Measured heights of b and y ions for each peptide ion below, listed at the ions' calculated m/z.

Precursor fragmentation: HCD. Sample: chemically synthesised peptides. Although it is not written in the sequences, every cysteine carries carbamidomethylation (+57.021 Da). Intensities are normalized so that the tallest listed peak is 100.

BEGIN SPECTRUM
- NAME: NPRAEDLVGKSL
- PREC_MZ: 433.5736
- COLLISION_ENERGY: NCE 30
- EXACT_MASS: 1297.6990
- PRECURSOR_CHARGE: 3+
m/z (Th) | I(rel) | annotation
132.102 | 4 | y1
219.134 | 9 | y2
252.163 | 12 | y5 2+
284.646 | 2 | b5 2+
308.705 | 2 | y6 2+
342.159 | 15 | b6 2+
347.229 | 11 | y3
368.204 | 5 | b3
398.701 | 2 | b7 2+
404.250 | 90 | y4
439.241 | 2 | b4
503.319 | 51 | y5
544.309 | 1 | y10 2+
568.284 | 7 | b5
584.309 | 3 | b11 2+
592.835 | 11 | y11 2+
616.403 | 4 | y6
683.311 | 100 | b6
731.430 | 2 | y7
796.395 | 39 | b7
895.463 | 1 | b8
END SPECTRUM

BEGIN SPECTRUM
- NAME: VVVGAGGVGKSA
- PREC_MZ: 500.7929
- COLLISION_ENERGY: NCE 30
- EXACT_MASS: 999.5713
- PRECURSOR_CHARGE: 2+
m/z (Th) | I(rel) | annotation
177.087 | 10 | y2
199.144 | 100 | b2
298.213 | 8 | b3
305.182 | 6 | y3
323.680 | 3 | y8 2+
355.234 | 6 | b4
362.203 | 18 | y4
401.725 | 19 | y10 2+
426.271 | 2 | b5
456.269 | 6 | b11 2+
461.272 | 9 | y5
518.293 | 11 | y6
540.314 | 2 | b7
575.315 | 32 | y7
646.352 | 16 | y8
696.404 | 2 | b9
703.373 | 72 | y9
802.442 | 91 | y10
901.510 | 7 | y11
END SPECTRUM

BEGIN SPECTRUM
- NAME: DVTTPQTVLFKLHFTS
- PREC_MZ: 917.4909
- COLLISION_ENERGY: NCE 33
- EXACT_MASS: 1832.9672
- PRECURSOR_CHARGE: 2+
m/z (Th) | I(rel) | annotation
106.050 | 6 | y1
207.098 | 11 | y2
215.103 | 79 | b2
316.150 | 55 | b3
354.166 | 14 | y3
417.198 | 9 | b4
491.225 | 47 | y4
596.840 | 7 | y10 2+
604.309 | 18 | y5
660.869 | 17 | y11 2+
709.396 | 100 | y12 2+
732.404 | 39 | y6
759.919 | 15 | y13 2+
879.472 | 48 | y7
992.556 | 49 | y8
1091.625 | 24 | y9
1192.672 | 36 | y10
1343.757 | 9 | b12
1417.784 | 67 | y12
END SPECTRUM